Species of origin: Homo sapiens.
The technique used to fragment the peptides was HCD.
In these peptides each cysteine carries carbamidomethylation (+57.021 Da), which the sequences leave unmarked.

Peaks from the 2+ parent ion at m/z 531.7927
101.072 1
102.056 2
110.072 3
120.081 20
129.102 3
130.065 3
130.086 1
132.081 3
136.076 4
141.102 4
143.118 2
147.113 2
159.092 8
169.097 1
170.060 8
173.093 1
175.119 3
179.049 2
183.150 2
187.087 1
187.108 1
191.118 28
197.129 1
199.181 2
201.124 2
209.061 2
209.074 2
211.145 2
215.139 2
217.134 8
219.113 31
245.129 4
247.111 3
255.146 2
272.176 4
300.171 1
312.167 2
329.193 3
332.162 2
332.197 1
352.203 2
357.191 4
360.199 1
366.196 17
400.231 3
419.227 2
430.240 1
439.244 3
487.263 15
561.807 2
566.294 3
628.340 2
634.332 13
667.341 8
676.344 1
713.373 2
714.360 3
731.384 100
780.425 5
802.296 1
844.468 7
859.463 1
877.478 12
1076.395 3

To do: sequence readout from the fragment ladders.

The neutral mass is 1061.571 Da for the 2+ precursor at m/z 531.7927.

y ladder, read from the C-terminal end, beginning with water plus a proton (19.018):
y1 175.119: +156.101 = R
y2 272.176: +97.057 = P
y3 329.193: +57.017 = G
y4 400.231: +71.038 = A
y5 487.263: +87.032 = S
y6 634.332: +147.069 = F
y7 731.384: +97.052 = P
y8 844.468: +113.084 = L/I
Last y ion to MH+: 218.11 = a gap consistent with A + F

b-ion series, N-terminus onward, starting at 1.007 (a proton):
b2 219.113: +218.106 = a gap consistent with A + F
b3 332.197: +113.084 = L/I

The steps fix [218.106 Da]LPFSAGPR, where a mass stands for residues that they leave open. I and L are not distinguished.

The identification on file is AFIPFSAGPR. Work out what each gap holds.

218.106 Da is AF, whose residues add up to 218.106.
Peptide mass: 1061.566 Da (calculated).

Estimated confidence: secure, 99%
What each peak is: y1+ 175.119; y2+ 272.176; y3+ 329.193; y4+ 400.231; y5+ 487.263; y6+ 634.332; y7+ 731.384; y7++ 366.196; y8+ 844.468; b2+ 219.113; b3+ 332.197; y2-NH3+ 255.146; y3-NH3+ 312.167; y7-H2O+ 713.373; y7-NH3+ 714.360; y7-H2O++ 357.191; a2+ 191.118; internal-IP-CO 183.150; internal-IP 211.145; internal-PF-CO 217.134; internal-PF 245.129; internal-PFS 332.162; immonium F 120.081